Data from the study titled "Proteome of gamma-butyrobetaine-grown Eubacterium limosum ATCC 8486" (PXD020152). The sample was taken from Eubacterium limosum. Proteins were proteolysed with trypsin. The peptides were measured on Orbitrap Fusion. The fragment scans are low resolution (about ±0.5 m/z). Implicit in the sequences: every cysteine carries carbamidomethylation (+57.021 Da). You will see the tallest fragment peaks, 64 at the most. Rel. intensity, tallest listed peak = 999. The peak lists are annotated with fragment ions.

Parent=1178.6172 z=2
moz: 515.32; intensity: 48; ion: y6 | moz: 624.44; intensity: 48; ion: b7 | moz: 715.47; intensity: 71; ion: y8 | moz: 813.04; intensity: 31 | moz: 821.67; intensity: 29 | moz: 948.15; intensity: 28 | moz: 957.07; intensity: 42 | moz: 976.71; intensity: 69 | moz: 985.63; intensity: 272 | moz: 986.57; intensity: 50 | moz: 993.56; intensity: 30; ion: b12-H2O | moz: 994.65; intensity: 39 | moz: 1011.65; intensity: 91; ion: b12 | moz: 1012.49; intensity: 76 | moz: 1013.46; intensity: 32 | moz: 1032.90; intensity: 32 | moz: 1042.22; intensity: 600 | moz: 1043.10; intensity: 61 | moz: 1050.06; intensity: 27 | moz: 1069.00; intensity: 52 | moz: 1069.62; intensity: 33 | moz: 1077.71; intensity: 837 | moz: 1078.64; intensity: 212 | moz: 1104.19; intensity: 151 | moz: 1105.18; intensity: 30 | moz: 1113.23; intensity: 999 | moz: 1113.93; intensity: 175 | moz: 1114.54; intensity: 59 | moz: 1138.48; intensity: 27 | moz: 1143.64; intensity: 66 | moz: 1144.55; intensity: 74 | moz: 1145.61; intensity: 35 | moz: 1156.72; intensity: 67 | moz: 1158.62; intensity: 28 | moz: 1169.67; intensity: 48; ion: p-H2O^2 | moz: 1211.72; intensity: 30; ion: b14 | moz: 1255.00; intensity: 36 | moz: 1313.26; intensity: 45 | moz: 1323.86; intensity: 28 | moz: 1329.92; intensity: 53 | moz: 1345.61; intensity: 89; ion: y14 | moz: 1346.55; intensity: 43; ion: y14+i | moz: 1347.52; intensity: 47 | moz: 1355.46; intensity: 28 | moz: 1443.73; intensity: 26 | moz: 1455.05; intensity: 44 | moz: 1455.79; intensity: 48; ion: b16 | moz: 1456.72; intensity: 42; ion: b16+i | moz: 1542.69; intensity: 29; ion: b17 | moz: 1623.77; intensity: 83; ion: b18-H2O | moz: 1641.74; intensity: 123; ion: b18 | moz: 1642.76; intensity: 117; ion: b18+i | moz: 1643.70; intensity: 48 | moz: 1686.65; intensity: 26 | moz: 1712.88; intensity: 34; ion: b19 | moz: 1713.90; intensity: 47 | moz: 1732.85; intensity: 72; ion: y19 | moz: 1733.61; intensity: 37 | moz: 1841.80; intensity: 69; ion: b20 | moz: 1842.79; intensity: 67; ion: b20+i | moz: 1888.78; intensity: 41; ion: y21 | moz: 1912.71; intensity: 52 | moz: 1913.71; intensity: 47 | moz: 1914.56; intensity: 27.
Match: IIGAIGVSGGSVAEDESVAQ(+0.98)AGLAAL
Confidence: 0.85
PTMs: deamidation on Q20
Theoretical neutral mass: 2355.2169 Da
Error: +1.2 ppm
Cleavages seen: 9 of 25
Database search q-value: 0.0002
From protein: DNA polymerase III subunit delta (B2M23_15980, A0AAC9QWA2)